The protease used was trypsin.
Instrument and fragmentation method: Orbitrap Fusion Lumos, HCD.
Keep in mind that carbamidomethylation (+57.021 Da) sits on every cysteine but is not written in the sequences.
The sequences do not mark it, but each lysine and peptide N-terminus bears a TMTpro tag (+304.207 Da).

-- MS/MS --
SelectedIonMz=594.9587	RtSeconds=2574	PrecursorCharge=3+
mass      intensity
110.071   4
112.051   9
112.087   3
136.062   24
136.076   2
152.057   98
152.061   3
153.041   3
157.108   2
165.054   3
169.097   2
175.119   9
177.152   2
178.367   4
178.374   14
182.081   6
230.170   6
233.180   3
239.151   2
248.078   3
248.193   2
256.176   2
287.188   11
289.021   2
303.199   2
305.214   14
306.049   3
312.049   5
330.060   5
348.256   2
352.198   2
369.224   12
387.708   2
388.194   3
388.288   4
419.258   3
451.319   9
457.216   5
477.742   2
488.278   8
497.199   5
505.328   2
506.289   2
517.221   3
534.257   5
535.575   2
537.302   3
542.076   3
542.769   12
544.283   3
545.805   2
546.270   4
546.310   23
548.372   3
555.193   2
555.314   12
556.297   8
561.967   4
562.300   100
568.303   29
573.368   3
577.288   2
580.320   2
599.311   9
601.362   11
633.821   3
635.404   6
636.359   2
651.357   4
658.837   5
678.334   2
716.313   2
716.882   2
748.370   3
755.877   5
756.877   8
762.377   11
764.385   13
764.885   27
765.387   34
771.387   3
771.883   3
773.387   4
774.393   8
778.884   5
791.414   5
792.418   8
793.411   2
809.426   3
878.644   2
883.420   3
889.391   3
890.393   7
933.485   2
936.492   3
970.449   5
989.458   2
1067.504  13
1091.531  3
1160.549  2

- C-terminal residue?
  That is arginine (R).

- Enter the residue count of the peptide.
  Number of residues: 12.

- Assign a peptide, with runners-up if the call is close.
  {"NS(+79.97)LPSSCQRPPR": "99%"}

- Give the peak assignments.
    175.119 y1+ +R
  369.224 y3+ +PP
  542.769 y9++
  599.311 y10++ +L
  419.258 b1+ +N
  883.420 b5+
  970.449 b6+ +S
  157.108 y1-H2O+
  352.198 y3-NH3+
  636.359 y5-NH3+
  1067.504 y9-NH3+
  534.257 y9-NH3++
  633.821 y11-H3PO4++
  488.278 b2-H3PO4+
  601.362 b3-H3PO4+
  658.837 b9-H3PO4++
  562.300 precursor-H3PO4+++
  716.313 internal-PSSCQR
  112.087 imm(R-NH3)
  305.214 cleaved tag

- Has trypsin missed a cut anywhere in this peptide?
  There are none.

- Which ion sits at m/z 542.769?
  Identity of m/z 542.769: y9++ - the last 9 residues (PSSCQRPPR), charge 2+.

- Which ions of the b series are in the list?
  b1, b5 and b6.